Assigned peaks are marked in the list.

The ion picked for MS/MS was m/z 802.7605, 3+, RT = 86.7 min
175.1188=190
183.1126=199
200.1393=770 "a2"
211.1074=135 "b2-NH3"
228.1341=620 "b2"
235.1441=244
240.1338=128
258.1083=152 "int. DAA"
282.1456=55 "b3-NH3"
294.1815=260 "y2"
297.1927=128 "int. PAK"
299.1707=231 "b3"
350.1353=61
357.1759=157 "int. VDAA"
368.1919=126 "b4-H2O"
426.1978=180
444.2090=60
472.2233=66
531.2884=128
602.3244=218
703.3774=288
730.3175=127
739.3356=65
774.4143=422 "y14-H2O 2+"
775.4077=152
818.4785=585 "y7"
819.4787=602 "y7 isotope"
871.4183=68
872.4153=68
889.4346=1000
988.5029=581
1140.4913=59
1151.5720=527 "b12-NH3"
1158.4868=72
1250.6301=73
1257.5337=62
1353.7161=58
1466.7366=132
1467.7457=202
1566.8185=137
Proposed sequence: NLASVDAAVVNNSYAVPAKIDFK
Confidence: 60%
Close rivals: -

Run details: Organism: Streptococcus mutans serotype C. Conditions of this sample: material: cytoplasmic membrane; medium: Terleckyj defined medium; genotype: srtA deletion. For digestion, trypsin was used. Instrument used: Q Exactive HF.